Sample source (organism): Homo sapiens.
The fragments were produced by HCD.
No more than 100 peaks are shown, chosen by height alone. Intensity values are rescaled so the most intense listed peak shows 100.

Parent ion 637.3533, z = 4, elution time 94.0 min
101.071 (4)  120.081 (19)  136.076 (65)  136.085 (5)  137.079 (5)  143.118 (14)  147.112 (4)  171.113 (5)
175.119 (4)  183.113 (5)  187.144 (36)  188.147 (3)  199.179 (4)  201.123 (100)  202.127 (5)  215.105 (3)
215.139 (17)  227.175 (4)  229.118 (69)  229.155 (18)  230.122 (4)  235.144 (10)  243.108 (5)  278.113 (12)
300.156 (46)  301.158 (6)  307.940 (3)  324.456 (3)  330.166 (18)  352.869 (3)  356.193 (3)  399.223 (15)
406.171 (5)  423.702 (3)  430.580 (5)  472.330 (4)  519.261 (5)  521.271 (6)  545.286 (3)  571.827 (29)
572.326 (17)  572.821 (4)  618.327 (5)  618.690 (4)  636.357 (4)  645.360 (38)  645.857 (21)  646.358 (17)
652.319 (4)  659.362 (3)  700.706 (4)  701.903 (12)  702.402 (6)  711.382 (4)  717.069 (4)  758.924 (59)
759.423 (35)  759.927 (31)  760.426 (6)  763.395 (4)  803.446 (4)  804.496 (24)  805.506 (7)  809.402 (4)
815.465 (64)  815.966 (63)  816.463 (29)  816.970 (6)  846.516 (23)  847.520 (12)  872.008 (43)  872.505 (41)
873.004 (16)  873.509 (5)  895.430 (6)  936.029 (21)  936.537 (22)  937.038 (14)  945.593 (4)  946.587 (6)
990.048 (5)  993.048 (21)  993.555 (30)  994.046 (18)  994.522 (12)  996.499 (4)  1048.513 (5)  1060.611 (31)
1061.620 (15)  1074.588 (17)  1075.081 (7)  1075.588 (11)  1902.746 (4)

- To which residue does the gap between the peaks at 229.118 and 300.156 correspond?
  The spacing comes out at 71.038. That corresponds to alanine (A), residue mass 71.037.

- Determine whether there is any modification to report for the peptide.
  None.

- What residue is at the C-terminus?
  Asparagine, written N.

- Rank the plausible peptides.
  1) DLAVYNQLLNIFPKEVFRPRN: very high, 99%

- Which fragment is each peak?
  101.071 -> imm(Q), 120.081 -> imm(F), 136.076 -> imm(Y), 137.079 -> imm(Y) M+1, 143.118 -> internal-AV-CO, 171.113 -> internal-AV, 199.179 -> internal-LL-CO, 201.123 -> a2, 202.127 -> a2 M+1, 227.175 -> internal-LL, 229.118 -> b2, 230.122 -> b2 M+1, 243.108 -> internal-NQ, 278.113 -> internal-YN, 300.156 -> b3, 301.158 -> b3 M+1, 356.193 -> internal-NQL, 399.223 -> b4, 406.171 -> internal-YNQ, 430.580 -> y10+++, 571.827 -> y9++, 572.326 -> y9++ M+1, 645.360 -> y10++, 645.857 -> y10++ M+1, 646.358 -> y10++ M+2, 701.903 -> y11++, 702.402 -> y11++ M+1, 758.924 -> y12++, 759.423 -> y12++ M+1, 759.927 -> y12++ M+2, 760.426 -> y12++ M+3, 872.008 -> y14++, 872.505 -> y14++ M+1, 873.004 -> y14++ M+2, 873.509 -> y14++ M+3, 936.029 -> y15++, 936.537 -> y15++ M+1, 937.038 -> y15++ M+2, 993.048 -> y16++, 993.555 -> y16++ M+1, 994.522 -> b17-NH3++, 1074.588 -> y17++, 1075.081 -> y17++ M+1, 1075.588 -> y17++ M+2

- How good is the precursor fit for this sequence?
  Referenced to the computed m/z of 637.3524, the error is +1.4 ppm.